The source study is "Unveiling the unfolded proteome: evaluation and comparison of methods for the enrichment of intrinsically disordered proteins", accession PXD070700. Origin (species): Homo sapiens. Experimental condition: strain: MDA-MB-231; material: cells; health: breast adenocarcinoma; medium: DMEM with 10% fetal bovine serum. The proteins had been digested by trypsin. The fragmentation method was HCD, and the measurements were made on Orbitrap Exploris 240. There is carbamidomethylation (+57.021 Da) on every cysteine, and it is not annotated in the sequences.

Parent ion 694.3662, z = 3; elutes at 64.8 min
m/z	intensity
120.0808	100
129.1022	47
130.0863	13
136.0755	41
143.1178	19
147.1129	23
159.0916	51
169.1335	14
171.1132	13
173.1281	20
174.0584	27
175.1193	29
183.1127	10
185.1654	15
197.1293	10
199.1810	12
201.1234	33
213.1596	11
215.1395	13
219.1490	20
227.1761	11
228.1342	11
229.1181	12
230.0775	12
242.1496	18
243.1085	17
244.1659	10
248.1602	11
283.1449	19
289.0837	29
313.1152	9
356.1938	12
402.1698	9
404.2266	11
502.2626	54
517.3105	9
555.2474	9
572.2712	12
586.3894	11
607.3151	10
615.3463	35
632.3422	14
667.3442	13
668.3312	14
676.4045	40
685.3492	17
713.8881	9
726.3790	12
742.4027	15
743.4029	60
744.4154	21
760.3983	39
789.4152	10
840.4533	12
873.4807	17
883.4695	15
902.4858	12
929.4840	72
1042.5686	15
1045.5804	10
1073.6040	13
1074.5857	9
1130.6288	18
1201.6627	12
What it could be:
  [+42.0106]-MDLPVGPGAAGPSNVPAFLTK (confidence 99%)
Formula: C94H149N23O28S; Error: +5.0 ppm; Bond coverage: 11 of 20; Protein match: Heat shock factor protein 1 (HSF1, Q00613)
Annotation: 120.08 [F immonium]; 129.10 [y(1)-18]; 130.09 [y(1)-17]; 147.11 [y(1)]; 174.06 [b(1)]; 248.16 [y(2)]; 289.08 [b(2)]; 402.17 [b(3)]; 676.40 [y(6)]; 713.89 [y(15)^2]; 742.40 [y(16)^2]; 840.45 [y(18)^2]; 1073.60 [y(10)]; 1130.63 [y(11)]; 1201.66 [y(12)]